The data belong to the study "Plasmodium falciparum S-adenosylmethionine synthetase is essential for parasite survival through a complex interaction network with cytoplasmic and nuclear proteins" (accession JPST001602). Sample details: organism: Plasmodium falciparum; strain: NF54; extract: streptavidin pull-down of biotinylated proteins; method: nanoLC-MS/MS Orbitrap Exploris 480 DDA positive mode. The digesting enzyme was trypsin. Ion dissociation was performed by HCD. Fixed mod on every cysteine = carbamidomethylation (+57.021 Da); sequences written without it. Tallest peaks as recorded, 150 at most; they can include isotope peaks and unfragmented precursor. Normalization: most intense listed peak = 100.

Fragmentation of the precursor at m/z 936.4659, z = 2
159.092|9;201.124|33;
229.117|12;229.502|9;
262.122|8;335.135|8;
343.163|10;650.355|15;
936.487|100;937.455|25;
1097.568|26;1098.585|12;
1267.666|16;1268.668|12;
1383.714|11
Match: DLNFDGLGNYLFENLK (90%)
PTMs: none
Formula: C86H126N20O27
Error: +3.8 ppm
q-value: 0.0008
Order not fixed by the main ion series: D1-L2, F4-D5, G6-L7, G8-L11, F12-K16
Fragment assignments:
201.12	a2
229.12	b2
262.12	int(NF)
335.14	int(GNY)
343.16	b3
650.36	y5
1097.57	y9
1267.67	y11
1268.67	y11 isotope